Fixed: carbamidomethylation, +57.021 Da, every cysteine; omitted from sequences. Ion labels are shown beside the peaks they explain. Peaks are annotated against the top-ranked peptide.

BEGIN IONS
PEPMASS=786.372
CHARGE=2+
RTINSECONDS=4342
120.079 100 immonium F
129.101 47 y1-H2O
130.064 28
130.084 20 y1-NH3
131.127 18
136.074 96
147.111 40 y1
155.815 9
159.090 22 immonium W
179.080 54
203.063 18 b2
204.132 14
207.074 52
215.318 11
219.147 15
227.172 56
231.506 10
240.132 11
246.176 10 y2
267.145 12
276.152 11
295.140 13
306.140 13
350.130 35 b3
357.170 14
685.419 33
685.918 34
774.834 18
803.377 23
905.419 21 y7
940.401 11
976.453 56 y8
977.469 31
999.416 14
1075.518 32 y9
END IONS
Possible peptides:
1. SDFFVAAQNCWVK (almost certain, 99%)
Elemental formula: C72H102N18O20S
Matched intensity: 40%
Bonds covered: 7 of 12

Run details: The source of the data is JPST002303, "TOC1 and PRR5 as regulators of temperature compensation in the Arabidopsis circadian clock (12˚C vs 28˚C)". Species sampled: Arabidopsis thaliana. The protease here was trypsin. Setup: Orbitrap Exploris 480, HCD.